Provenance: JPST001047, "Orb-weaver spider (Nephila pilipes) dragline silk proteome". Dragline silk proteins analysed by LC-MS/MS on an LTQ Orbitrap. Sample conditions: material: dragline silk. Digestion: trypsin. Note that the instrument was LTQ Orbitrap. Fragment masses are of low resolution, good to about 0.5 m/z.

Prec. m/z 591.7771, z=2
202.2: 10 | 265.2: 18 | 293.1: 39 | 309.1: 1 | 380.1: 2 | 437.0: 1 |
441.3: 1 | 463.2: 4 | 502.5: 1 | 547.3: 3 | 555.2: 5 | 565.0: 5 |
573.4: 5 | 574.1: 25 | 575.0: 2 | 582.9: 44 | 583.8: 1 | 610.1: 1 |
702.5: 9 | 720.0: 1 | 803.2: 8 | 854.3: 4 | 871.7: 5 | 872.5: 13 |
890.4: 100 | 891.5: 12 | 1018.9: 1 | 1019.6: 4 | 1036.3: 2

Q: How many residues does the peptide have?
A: Peptide length = 9 residues.

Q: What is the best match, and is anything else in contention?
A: YESTFNFFK
Chance of being right: 99%

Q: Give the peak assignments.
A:
y3 +FFK	441.3
y4 +N	555.2
y5 +F	702.5
y6 +T	803.2
y7 +S	890.4
y8 +E	1019.6
b2 +YE	293.1
b3 +S	380.1
b8	1036.3
b4-18	463.2
a2	265.2
y7-18 or b7-17	872.5
prec-18(2+)	582.9
y7+i	891.5

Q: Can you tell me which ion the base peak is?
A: The peak at m/z 890.4 comes from y7, that is, the last 7 residues (STFNFFK), charge 1+.

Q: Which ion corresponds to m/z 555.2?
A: The m/z 555.2 peak is y4, meaning the last 4 residues (NFFK), charge 1+.

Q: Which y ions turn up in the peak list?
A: y3, y4, y5, y6, y7 and y8.

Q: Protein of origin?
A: Uncharacterized protein (AVEN_51538_1, A0A8X6TCS2), residues 898 to 906.